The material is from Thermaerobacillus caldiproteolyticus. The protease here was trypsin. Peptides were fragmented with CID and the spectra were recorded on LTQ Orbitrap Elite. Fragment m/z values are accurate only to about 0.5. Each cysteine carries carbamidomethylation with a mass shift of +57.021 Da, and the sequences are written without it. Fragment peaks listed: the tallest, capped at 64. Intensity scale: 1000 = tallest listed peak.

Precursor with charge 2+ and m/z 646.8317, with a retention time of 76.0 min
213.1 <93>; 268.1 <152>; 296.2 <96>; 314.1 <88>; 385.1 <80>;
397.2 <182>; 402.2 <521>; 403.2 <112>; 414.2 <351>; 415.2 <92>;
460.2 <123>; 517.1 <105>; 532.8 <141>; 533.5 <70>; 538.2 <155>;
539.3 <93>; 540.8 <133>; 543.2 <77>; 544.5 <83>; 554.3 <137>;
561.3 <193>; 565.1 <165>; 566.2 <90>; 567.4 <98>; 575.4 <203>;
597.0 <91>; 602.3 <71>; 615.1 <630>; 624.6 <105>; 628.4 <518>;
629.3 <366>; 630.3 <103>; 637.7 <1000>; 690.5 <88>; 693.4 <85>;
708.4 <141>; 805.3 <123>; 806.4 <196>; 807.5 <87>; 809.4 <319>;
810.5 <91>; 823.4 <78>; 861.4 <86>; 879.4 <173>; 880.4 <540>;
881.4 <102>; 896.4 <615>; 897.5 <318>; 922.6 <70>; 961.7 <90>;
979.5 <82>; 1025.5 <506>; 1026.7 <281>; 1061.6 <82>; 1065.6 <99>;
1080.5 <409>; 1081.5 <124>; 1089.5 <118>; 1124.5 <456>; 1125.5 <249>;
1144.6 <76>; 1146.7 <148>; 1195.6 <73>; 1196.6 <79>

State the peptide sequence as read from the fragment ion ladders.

The precursor ion at m/z 646.8317 carries charge 2+, so its neutral mass is 1291.649 Da.

Stepping through the y ions from the C-terminus, beginning from water plus a proton (19.018):
y? 414.2: +395.2 = residues not identified by this step
y? 561.3: +147.1 = F
y? 708.4: +147.1 = perhaps F, or M(+15.99)
y? 809.4: +101.0 = T
y? 896.4: +87.0 = S
y? 1025.5: +129.1 = E
y? 1124.5: +99.0 = V
y? 1195.6: +71.1 = A
Last y ion to whole peptide (MH+): 97.1 = P

b ions: N-terminus first, starting mass one proton (1.007):
b? 268.1: +267.1 = residues not identified by this step
b? 397.2: +129.1 = E
b? 879.4: +482.2 = residues not identified by this step
b? 1089.5: +210.1 = a mass that would fit L/I + P
Whole peptide (MH+, less water) minus the last b ion: 185.1 = a mass that would fit A + N, or G + K/Q

Result: PAVEST[147.1]F[210.1][185.1], incomplete where a mass is shown.

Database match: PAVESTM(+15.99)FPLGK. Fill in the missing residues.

147.1: M(+15.99), 147.035 by calculation
210.1: PL, 210.137 by calculation
185.1: GK, 185.116 by calculation
The whole peptide comes to 1291.648 Da, against 1291.649 measured.

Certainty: 0.99
Marked peaks: 268.1: b3; 397.2: b4; 414.2: y4; 415.2: y4 isotope; 543.2: y5-H2O; 561.3: y5; 637.7: precursor-H2O 2+; 708.4: y6; 809.4: y7; 810.5: y7 isotope; 861.4: b8-H2O; 879.4: b8; 896.4: y8; 897.5: y8 isotope; 1025.5: y9; 1089.5: b10; 1124.5: y10; 1125.5: y10 isotope; 1195.6: y11